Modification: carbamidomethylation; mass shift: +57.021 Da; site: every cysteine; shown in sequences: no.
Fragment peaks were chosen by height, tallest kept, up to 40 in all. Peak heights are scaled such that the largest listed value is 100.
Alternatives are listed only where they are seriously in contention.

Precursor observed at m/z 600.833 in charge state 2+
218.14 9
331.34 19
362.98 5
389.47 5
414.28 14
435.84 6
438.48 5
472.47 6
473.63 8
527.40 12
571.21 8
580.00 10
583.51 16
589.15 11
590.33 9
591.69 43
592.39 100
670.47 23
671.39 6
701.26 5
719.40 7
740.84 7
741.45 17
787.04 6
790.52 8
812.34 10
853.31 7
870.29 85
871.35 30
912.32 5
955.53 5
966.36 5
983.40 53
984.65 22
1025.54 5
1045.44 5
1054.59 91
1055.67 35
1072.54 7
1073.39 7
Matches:
1. RQELE[Methyl]AELAK - probable
Modifications: methylation on E5 | Matched intensity: 61% | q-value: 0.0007
Identified fragments:
- 218.14: y2 +AK
- 331.34: y3 +L
- 414.28: b3 +RQE
- 527.40: b4 +L
- 670.47: b5 +E[Methyl]
- 741.45: b6 +A
- 870.29: b7 +E
- 435.84: b7^2
- 983.40: b8 +L
- 1054.59: b9 +A
- 955.53: a8
- 591.69: precursor-18^2
- 671.39: b5 iso1
- 871.35: b7 iso1
- 1055.67: b9 iso1

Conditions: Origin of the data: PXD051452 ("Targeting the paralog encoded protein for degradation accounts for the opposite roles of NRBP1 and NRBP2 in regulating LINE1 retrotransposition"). The sample was prepared from Homo sapiens. Sample details: strain: MCF-7; material: cells; extract: immunoprecipitate, in-gel trypsin digest. Peptides were produced with trypsin as the protease. Fragment tolerance: 0.5 m/z.